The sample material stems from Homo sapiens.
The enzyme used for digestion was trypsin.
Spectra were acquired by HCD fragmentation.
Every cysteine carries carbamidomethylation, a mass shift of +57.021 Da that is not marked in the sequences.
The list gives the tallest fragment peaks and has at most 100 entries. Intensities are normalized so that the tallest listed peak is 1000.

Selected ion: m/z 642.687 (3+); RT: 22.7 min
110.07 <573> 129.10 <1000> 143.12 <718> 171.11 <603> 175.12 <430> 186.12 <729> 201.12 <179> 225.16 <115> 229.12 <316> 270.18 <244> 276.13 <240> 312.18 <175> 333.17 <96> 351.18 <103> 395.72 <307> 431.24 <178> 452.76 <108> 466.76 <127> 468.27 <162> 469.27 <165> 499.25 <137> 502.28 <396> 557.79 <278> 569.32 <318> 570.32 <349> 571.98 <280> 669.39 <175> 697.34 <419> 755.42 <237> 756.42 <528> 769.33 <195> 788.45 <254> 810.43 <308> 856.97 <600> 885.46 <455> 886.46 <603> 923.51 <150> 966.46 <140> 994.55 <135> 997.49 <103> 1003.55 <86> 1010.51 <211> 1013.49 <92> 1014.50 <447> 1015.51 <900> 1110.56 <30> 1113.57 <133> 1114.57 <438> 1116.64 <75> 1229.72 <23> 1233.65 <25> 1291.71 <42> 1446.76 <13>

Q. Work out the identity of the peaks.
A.
| m/z | ion |
|---|---|
| 697.34 | y_6 |
| 810.43 | y_7 |
| 923.51 | y_8 |
| 994.55 | y_9 |
| 1291.71 | y_12 |
| 788.45 | y_14++ |
| 856.97 | y_15++ |
| 351.18 | b_3 |
| 466.76 | b_8++ |
| 1003.55 | b_9 |
| 502.28 | b_9++ |
| 1116.64 | b_10 |
| 1229.72 | b_11 |
| 1446.76 | b_13 |
| 129.10 | y_1-H2O |
| 333.17 | b_3-H2O |
| 186.12 | a_2 |
| 110.07 | imm. H |

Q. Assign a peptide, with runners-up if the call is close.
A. NVHQRPTVALLCGPHVK [firm]

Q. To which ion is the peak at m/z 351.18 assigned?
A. What appears at m/z 351.18 is b_3, namely the first 3 residues (NVH), charge 1+.